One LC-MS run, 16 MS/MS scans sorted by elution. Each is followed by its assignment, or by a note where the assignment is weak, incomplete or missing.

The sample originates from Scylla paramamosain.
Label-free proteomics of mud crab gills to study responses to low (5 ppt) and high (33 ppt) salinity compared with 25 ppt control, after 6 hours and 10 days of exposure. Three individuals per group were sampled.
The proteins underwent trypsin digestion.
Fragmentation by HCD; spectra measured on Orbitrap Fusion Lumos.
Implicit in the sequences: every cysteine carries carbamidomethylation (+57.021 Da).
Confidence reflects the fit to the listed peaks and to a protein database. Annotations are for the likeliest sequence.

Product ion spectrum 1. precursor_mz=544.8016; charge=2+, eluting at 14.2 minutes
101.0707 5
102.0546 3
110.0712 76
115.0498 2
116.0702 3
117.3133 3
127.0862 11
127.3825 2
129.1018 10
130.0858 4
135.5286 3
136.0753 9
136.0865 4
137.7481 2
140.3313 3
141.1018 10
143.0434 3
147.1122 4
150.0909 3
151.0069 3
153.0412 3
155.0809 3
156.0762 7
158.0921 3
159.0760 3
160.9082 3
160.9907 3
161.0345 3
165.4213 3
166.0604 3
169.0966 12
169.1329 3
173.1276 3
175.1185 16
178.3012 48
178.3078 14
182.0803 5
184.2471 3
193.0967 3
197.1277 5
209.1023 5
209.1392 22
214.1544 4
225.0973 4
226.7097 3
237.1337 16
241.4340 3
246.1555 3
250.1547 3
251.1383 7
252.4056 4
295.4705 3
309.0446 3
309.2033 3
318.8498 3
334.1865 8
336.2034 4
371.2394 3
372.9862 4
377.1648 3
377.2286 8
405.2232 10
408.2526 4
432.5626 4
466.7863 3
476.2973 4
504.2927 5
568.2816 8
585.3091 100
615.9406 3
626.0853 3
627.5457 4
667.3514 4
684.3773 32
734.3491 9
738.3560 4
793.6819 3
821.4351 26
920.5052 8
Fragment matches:
  101.0707 Imm-Q
  110.0712 Imm-H
  141.1018 a2
  158.0921 y1-NH3
  169.0966 b2
  169.1329 internal-PV-CO
  175.1185 y1
  197.1277 internal-PV
  209.1392 internal-VH-CO
  237.1337 internal-VH
  250.1547 b3-H2O
  334.1865 internal-PVH
  336.2034 internal-VHV
  377.2286 a4
  405.2232 b4
  476.2973 a5
  504.2927 b5
  568.2816 y5-NH3
  585.3091 y5
  667.3514 y6-NH3
  684.3773 y6
  821.4351 y7
  920.5052 y8
Rank 1: APVHVPAQNR - good, 85%
Mods: none
Mass error: -0.0 ppm
Source protein: Uncharacterized protein (O3P69_016774, A0AAW0SZG3)

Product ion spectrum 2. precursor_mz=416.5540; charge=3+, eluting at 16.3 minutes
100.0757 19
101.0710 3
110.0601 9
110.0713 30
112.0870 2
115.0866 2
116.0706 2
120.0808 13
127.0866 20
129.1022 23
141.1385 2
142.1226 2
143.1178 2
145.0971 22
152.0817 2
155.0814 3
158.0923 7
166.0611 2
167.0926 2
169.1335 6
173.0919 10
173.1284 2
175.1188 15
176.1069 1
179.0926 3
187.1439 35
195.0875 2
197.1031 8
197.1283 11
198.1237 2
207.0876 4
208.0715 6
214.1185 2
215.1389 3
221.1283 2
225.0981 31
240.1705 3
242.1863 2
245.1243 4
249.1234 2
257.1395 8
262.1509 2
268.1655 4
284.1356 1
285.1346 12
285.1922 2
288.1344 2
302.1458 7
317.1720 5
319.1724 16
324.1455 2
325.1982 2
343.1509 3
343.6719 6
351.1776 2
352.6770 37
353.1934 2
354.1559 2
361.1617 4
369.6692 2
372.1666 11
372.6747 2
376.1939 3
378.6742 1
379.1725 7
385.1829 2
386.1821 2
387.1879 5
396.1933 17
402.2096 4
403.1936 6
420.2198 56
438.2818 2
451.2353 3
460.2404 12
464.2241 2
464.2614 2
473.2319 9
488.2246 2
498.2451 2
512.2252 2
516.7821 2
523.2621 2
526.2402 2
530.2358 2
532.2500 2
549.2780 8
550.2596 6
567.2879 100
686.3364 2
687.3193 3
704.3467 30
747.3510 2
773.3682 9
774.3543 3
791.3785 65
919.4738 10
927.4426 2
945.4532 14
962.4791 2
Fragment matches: no ion series assigned
Rank 1: unknown

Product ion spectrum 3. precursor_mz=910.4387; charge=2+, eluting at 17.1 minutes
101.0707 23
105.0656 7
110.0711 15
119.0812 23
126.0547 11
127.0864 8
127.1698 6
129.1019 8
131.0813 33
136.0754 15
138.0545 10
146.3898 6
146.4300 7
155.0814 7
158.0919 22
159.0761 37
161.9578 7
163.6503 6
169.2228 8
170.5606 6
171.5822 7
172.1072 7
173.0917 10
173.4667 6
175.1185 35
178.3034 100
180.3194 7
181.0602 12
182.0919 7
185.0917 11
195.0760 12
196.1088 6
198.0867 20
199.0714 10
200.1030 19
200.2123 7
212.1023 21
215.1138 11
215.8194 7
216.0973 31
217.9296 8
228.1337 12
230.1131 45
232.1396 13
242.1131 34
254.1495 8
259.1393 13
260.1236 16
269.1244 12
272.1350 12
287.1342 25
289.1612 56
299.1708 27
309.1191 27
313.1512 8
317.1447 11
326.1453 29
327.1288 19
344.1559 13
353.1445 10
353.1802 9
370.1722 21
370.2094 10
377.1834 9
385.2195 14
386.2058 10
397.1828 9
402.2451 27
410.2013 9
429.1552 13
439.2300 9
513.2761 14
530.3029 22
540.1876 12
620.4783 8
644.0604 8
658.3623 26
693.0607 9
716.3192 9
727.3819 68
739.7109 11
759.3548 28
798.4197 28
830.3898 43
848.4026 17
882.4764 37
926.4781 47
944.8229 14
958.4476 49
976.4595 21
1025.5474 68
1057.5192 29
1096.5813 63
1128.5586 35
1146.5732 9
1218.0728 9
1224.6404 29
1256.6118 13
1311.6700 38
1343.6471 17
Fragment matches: no ion series assigned
Rank 1: no reliable match

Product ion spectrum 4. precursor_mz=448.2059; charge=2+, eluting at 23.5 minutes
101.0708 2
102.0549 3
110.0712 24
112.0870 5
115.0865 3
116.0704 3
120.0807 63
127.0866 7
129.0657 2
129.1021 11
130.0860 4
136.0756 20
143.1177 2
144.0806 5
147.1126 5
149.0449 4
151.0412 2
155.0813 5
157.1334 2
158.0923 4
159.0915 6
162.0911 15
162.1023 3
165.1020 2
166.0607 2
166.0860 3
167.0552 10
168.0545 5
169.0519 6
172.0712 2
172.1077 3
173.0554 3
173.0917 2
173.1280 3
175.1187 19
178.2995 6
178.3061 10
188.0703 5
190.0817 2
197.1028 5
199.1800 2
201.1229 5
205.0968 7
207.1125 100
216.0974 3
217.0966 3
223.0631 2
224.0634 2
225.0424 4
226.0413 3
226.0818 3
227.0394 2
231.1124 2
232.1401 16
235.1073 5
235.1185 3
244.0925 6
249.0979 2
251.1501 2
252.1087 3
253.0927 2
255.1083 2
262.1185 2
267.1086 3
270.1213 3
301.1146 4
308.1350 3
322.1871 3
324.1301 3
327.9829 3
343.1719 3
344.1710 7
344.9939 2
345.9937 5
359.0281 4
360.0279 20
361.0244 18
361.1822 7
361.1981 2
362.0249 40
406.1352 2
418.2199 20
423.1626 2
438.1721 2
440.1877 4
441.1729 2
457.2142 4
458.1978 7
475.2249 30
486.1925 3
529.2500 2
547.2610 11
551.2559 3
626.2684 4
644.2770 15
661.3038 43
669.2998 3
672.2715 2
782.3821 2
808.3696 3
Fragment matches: no ion series assigned
Rank 1: not identified

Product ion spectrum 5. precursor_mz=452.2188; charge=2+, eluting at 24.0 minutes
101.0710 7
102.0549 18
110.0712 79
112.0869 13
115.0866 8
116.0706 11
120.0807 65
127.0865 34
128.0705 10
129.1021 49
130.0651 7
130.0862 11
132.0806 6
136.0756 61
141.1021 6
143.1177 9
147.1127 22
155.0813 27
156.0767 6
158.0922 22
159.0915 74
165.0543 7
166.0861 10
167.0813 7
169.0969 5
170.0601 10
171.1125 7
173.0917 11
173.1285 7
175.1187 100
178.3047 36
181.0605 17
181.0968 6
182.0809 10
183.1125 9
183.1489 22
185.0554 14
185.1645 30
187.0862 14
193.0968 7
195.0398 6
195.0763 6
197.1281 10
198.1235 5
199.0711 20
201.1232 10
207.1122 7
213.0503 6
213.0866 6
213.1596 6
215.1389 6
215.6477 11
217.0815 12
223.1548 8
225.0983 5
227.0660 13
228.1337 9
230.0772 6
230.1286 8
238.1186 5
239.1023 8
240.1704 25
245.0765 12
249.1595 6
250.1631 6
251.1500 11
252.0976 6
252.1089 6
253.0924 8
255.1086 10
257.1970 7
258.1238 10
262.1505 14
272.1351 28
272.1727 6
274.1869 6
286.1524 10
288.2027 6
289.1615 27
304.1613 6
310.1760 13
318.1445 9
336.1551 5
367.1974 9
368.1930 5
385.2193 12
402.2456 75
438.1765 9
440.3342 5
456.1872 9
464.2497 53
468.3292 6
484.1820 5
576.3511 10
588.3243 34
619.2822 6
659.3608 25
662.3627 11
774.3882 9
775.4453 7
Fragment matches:
  102.0549 a1
  112.0869 Imm-R-NH3
  158.0922 y1-NH3
  159.0915 Imm-W
  175.1187 y1
  217.0815 a2
  227.0660 b2-H2O
  245.0765 b2
  272.1351 y2-NH3
  286.1524 y4-NH3^2
  289.1615 y2
  385.2193 y3-NH3
  402.2456 y3
  484.1820 b4-H2O
  588.3243 y4
  659.3608 y5
  774.3882 y6
Rank 1: EDAWLNR - firm, 98%
Mods: none
Mass error: -1.8 ppm

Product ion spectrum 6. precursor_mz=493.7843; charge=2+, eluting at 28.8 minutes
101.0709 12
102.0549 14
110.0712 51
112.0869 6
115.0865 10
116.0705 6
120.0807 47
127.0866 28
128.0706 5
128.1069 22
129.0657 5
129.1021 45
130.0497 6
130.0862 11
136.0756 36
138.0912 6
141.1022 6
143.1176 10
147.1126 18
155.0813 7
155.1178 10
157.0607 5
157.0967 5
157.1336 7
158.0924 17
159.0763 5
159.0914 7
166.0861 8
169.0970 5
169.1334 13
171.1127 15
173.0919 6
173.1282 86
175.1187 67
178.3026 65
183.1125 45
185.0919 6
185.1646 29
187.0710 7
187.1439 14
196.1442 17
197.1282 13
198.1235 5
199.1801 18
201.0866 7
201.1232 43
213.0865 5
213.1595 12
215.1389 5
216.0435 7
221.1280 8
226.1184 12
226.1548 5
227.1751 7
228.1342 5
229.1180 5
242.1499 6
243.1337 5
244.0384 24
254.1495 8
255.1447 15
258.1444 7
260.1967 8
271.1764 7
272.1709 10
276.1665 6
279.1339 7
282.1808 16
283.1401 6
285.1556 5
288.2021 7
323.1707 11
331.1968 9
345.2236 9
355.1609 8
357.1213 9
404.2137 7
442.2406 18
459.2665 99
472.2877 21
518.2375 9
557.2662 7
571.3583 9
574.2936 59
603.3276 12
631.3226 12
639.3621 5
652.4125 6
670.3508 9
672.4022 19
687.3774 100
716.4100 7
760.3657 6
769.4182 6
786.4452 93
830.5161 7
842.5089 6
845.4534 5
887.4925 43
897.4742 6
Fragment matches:
  112.0869 Imm-R-NH3
  143.1176 internal-GL-CO
  158.0924 y1-NH3
  171.1127 internal-GL
  173.1282 a2
  175.1187 y1
  183.1125 b2-H2O
  185.1646 internal-VL-CO
  201.1232 b2
  213.1595 internal-VL
  229.1180 internal-LD
  271.1764 y2-NH3
  279.1339 y5-NH3^2
  282.1808 b3-H2O
  285.1556 internal-NGL
  288.2021 y2
  345.2236 y3
  442.2406 y4-NH3
  459.2665 y4
  557.2662 y5-NH3
  574.2936 y5
  670.3508 y6-NH3
  687.3774 y6
  769.4182 y7-NH3
  786.4452 y7
  887.4925 y8
Rank 1: VTVLDNGLR - firm, 99%
Mods: none
Mass error: -1.6 ppm
Source protein: Mitochondrial-processing peptidase subunit beta (O3P69_004166, A0AAW0UGF3)

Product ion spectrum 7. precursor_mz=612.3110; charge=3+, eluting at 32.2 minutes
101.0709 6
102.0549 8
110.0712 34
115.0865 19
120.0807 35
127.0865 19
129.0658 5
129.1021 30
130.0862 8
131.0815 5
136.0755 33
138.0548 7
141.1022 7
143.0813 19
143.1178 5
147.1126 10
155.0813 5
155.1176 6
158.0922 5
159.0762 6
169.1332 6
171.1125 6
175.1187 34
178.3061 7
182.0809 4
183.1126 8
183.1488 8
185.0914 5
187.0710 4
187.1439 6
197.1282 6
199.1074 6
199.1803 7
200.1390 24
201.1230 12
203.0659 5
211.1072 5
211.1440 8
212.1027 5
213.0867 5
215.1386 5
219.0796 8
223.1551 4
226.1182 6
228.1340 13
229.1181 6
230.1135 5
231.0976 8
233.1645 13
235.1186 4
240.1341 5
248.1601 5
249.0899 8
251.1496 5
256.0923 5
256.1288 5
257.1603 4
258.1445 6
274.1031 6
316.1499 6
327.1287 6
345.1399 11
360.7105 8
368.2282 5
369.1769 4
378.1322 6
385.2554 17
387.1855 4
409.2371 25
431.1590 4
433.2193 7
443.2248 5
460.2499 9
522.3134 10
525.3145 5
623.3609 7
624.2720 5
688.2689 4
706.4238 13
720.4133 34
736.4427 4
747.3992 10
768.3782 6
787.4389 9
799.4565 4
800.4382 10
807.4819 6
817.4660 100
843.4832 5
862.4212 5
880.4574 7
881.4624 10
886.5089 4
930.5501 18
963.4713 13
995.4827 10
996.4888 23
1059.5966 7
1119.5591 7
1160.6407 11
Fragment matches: no ion series assigned
Rank 1: no peptide assigned

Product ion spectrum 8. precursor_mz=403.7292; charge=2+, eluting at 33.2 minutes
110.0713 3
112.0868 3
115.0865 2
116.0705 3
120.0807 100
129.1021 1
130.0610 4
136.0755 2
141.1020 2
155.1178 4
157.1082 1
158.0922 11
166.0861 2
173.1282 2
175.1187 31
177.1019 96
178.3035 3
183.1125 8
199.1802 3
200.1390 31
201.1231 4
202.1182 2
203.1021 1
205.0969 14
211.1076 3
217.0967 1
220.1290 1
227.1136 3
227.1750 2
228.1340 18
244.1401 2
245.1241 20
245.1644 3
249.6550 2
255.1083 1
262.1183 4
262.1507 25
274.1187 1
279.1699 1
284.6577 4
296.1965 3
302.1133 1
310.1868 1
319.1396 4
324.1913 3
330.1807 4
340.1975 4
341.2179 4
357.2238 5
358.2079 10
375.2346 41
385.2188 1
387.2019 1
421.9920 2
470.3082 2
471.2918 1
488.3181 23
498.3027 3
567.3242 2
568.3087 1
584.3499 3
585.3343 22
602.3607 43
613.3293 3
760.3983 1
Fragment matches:
  112.0868 Imm-R-NH3
  120.0807 Imm-F
  157.1082 y1-H2O
  158.0922 y1-NH3
  173.1282 internal-LS-CO
  175.1187 y1
  177.1019 a2
  183.1125 internal-LS-H2O
  199.1802 internal-IL-CO
  200.1390 internal-NI-CO
  201.1231 internal-LS
  205.0969 b2
  227.1750 internal-IL
  228.1340 internal-NI
  244.1401 y2-H2O
  245.1241 y2-NH3
  262.1183 internal-FN
  262.1507 y2
  302.1133 b3-NH3
  319.1396 b3
  341.2179 internal-NIL
  357.2238 y3-H2O
  358.2079 y3-NH3
  375.2346 y3
  470.3082 y4-H2O
  471.2918 y4-NH3
  488.3181 y4
  584.3499 y5-H2O
  585.3343 y5-NH3
  602.3607 y5
Rank 1: GFNILSR - fair, 75%

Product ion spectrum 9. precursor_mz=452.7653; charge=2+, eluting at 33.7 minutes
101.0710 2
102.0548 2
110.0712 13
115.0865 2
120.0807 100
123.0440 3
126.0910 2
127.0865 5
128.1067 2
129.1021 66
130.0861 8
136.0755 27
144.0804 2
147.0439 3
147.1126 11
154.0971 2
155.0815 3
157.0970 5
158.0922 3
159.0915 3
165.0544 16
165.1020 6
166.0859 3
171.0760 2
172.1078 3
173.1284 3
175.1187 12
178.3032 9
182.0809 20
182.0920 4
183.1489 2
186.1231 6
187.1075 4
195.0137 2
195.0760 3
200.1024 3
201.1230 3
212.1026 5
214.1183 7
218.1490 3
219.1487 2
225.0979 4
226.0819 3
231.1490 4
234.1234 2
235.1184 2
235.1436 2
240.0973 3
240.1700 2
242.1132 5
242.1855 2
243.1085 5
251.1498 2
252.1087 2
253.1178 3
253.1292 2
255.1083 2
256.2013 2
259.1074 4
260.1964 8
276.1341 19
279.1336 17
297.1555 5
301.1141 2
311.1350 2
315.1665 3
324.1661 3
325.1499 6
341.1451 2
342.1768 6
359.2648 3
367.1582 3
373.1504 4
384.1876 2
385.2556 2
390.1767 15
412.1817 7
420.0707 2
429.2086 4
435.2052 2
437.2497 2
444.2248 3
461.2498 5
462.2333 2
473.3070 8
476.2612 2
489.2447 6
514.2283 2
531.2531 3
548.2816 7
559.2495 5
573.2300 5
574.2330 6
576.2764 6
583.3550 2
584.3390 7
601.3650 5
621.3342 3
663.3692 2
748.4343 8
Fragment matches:
  101.0710 Imm-Q
  120.0807 Imm-F
  129.1021 a2
  130.0861 y1-NH3
  147.1126 y1
  157.0970 b2
  242.1855 y2-H2O
  260.1964 y2
  342.1768 internal-QNV
  359.2648 y3
  390.1767 internal-FQN
  473.3070 y4
  489.2447 internal-VFQN
  584.3390 y5-NH3
  601.3650 y5
  748.4343 y6
Rank 1: GVFQNVLK - good, 95%
Mods: none
Mass error: -1.9 ppm
Source protein: Serine proteinase-like protein (O3P69_010878, D6N3A2)

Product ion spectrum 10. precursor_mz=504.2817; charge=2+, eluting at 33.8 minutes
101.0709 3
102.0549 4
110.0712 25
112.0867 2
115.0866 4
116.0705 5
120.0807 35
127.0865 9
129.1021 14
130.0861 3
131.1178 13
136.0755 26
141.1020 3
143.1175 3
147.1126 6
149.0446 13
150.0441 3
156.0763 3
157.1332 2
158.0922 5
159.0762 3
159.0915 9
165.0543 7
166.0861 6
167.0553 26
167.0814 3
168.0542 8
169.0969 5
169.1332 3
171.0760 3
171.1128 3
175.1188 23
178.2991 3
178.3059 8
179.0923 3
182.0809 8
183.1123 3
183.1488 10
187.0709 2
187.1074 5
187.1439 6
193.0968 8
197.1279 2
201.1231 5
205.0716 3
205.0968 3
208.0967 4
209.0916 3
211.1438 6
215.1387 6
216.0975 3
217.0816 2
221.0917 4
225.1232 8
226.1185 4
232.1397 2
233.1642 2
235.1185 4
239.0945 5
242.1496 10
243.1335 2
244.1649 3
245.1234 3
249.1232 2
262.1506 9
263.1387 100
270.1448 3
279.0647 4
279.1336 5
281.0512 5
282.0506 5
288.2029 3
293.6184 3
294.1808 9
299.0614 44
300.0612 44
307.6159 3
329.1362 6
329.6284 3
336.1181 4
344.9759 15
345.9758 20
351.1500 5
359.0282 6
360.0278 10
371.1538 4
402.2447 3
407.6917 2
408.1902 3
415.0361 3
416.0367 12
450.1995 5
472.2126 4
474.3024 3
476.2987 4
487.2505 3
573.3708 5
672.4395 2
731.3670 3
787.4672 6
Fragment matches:
  112.0867 Imm-R-NH3
  136.0755 Imm-Y
  158.0922 y1-NH3
  175.1188 y1
  193.0968 a2
  221.0917 b2
  245.1234 y2-NH3
  262.1506 y2
  336.1181 b3
  474.3024 y4
  573.3708 y5
  672.4395 y6
  787.4672 y7
Rank 1: GYDVVLVSR - fair, 70%

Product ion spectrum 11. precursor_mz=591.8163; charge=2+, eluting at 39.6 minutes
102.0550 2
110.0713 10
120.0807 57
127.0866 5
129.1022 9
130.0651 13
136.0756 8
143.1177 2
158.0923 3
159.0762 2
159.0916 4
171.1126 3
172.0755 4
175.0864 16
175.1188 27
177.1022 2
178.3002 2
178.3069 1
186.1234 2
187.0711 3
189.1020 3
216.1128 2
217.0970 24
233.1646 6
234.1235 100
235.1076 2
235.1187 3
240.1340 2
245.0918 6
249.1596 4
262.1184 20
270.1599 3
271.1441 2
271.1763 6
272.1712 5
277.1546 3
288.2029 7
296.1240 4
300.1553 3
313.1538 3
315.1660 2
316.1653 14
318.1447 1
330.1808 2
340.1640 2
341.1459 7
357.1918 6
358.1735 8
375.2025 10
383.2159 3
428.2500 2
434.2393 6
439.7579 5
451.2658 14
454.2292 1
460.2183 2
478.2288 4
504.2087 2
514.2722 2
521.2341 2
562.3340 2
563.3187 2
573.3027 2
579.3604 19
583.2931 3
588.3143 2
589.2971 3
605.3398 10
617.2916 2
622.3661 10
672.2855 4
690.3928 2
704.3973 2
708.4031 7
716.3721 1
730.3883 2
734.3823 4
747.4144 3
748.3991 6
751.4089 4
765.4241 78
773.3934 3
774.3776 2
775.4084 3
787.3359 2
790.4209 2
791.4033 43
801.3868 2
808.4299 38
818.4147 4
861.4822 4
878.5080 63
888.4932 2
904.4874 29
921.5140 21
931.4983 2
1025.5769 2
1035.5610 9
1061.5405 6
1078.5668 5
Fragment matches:
  120.0807 Imm-F
  136.0756 Imm-Y
  158.0923 y1-NH3
  175.1188 y1
  186.1234 internal-KG
  234.1235 a2
  245.0918 b2-NH3
  262.1184 b2
  272.1712 y2
  318.1447 internal-GYP
  357.1918 b3-H2O
  358.1735 b3-NH3
  375.2025 b3
  730.3883 b7-H2O
  748.3991 b7
  790.4209 y7-H2O
  791.4033 y7-NH3
  808.4299 y7
  904.4874 y8-NH3
  921.5140 y8
Rank 1: NFITSKGYPR - tentative, 55%

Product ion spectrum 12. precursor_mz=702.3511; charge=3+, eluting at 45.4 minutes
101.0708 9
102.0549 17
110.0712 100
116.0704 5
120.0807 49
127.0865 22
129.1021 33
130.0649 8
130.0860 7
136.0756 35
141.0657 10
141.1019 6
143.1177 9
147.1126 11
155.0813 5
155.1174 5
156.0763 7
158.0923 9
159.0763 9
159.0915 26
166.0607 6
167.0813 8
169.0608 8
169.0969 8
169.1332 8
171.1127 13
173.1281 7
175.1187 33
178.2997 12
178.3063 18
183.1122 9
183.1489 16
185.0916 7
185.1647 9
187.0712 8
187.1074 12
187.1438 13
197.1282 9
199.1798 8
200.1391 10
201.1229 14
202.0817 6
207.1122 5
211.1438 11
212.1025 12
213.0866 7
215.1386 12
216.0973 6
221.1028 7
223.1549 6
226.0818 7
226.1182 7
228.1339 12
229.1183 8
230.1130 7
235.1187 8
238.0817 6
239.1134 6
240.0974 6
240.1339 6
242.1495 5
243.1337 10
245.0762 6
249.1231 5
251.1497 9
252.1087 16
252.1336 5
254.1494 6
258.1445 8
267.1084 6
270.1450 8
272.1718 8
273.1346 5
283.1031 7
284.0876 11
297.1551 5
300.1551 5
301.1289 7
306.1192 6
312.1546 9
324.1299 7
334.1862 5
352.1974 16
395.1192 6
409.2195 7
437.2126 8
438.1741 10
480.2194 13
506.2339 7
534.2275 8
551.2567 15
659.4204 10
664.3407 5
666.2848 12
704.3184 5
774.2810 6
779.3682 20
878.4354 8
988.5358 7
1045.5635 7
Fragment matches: no ion series assigned
Rank 1: unassigned

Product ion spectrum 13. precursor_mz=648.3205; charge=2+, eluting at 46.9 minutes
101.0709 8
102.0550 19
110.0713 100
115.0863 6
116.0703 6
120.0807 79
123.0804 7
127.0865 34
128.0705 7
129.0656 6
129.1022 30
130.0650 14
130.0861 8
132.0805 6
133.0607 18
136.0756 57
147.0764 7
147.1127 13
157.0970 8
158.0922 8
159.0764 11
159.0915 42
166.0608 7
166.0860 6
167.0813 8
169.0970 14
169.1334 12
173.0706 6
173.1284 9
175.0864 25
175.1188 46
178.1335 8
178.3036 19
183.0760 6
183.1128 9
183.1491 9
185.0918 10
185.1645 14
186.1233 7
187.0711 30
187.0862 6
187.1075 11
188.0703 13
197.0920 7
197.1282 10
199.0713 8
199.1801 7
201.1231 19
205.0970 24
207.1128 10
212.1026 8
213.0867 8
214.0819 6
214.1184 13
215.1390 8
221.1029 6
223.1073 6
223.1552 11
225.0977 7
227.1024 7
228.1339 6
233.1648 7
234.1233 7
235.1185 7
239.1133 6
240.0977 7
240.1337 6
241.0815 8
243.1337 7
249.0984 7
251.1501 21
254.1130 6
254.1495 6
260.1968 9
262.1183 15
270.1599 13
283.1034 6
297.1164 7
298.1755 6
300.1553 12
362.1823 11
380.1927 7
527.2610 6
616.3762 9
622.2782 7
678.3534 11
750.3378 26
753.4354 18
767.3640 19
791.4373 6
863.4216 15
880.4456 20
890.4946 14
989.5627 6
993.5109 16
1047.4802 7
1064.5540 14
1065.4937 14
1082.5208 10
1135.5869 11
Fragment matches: no ion series assigned
Rank 1: not identified

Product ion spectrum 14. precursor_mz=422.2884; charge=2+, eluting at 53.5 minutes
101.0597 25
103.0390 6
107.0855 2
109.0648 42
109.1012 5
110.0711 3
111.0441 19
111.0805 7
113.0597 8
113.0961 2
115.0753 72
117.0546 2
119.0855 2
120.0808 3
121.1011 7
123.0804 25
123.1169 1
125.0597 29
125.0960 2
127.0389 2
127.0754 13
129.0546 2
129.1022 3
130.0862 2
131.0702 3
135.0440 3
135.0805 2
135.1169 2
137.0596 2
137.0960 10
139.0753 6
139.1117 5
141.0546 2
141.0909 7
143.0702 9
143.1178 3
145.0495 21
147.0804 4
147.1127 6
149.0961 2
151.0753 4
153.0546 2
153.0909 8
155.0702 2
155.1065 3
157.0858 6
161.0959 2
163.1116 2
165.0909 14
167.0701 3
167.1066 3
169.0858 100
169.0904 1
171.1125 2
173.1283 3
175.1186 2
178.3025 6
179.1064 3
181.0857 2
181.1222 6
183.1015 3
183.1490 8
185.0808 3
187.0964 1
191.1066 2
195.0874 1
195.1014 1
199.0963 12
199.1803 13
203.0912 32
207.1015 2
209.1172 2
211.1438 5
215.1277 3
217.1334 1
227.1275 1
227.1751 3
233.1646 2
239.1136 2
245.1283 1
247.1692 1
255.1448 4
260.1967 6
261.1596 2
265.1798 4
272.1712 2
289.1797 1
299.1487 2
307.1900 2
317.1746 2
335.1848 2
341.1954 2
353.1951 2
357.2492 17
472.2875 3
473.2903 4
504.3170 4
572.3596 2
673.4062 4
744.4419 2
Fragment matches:
  120.0808 Imm-F
  129.1022 y1-H2O
  130.0862 y1-NH3
  147.1127 y1
  199.1803 a2
  227.1751 b2
  260.1967 y2
  357.2492 y3
  504.3170 y4
Rank 1: LILFPLK - fair, 65%

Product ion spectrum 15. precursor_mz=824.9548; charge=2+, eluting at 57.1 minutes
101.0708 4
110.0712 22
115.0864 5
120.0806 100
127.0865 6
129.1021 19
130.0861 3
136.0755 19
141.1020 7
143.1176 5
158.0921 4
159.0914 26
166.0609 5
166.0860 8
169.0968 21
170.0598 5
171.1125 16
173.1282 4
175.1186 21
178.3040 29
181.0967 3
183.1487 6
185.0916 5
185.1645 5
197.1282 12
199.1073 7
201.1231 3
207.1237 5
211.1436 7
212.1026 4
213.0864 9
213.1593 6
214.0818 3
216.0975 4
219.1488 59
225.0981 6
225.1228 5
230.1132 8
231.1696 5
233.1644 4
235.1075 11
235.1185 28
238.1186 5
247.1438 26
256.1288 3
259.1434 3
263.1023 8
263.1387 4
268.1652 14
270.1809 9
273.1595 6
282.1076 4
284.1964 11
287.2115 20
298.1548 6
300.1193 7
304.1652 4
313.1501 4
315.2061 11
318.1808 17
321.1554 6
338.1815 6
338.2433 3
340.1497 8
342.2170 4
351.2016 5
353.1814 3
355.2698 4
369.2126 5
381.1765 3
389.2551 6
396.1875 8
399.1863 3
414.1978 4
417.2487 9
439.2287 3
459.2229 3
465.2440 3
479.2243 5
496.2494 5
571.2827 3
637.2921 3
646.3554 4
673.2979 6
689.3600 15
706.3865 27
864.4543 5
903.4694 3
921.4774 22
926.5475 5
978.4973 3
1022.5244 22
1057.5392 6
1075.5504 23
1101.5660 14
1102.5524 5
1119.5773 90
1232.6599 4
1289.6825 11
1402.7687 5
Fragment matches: no ion series assigned
Rank 1: unassigned

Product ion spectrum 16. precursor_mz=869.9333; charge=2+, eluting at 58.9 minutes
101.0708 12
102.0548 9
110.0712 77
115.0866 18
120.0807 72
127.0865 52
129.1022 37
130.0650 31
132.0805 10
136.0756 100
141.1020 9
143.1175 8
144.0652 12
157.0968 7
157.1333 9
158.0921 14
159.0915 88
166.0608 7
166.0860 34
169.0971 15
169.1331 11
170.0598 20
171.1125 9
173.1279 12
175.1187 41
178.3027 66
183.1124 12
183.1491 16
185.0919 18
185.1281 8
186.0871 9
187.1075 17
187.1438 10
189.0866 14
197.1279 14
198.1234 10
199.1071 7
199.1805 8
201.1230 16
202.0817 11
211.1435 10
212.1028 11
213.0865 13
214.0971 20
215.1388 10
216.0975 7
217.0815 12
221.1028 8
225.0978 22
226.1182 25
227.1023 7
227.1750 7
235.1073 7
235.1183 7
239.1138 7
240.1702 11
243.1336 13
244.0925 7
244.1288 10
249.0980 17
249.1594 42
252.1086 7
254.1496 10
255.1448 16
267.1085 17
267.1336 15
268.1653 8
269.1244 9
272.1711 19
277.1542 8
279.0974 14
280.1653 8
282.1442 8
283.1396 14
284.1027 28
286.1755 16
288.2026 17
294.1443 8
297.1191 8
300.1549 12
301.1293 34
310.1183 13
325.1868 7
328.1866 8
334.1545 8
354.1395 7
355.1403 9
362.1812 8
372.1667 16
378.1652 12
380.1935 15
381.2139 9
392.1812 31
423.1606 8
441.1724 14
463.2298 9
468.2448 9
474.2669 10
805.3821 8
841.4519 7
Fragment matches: no ion series assigned
Rank 1: no confident match